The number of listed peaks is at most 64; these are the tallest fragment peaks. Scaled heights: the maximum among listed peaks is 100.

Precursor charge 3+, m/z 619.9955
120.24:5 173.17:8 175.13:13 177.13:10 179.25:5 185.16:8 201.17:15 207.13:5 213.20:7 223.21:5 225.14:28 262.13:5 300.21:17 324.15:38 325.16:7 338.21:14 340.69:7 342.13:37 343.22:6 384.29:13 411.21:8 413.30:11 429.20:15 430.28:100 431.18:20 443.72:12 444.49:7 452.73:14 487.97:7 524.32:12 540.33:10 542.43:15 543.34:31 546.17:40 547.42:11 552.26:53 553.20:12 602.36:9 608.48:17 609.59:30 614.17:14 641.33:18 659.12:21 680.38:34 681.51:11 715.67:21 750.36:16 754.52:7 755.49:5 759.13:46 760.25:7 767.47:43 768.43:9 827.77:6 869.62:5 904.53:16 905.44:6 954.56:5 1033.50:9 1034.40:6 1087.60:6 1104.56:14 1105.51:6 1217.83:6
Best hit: GFHSLVIAEHSHIPASR, probability 99%
Modified residues: none; Chemical formula: C83H128N26O23; Theoretical neutral mass: 1856.9646 Da; Mass error: +0.1 ppm; Backbone bonds with an ion: 14 of 16; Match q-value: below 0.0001; Measured neutral mass: 1856.965 Da
Explained peaks: y_1 (175.13), y_2 (262.13), y_4 (430.28), y_5 (543.34), y_6 (680.38), y_6++ (340.69), y_7 (767.47), y_7++ (384.29), y_8 (904.53), y_8++ (452.73), y_9 (1033.50), y_10 (1104.56), y_11 (1217.83), y_11++ (609.59), y_12++ (659.12), y_13++ (715.67), y_14++ (759.13), y_15++ (827.77), y_15+++ (552.26), b_3 (342.13), b_4 (429.20), b_5 (542.43), b_6 (641.33), b_7 (754.52), b_9 (954.56), b_10++ (546.17), y_8-H2O++ (443.72), y_10-NH3 (1087.60), b_3-H2O (324.15), b_4-H2O (411.21), b_5-H2O (524.32), a_2 (177.13), b_8++ or y_4-NH3 (413.30), parent-H2O+++ (614.17), F immonium (120.24), y_4 iso1 (431.18), y_6 iso1 (681.51), y_7 iso1 (768.43), y_8 iso1 (905.44), y_9 iso1 (1034.40), y_10 iso1 (1105.51)

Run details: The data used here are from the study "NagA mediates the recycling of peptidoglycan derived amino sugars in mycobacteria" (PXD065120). The sample analysed here came from Mycolicibacterium smegmatis. Sample conditions: material: whole cells; medium: Middlebrook 7H9; time: mid-exponential phase (OD600 0.8); genotype: wild type. Cleaved with trypsin. Mass spectrometer: Orbitrap Fusion. Fragments were measured at unit resolution, so match them within 0.5 m/z.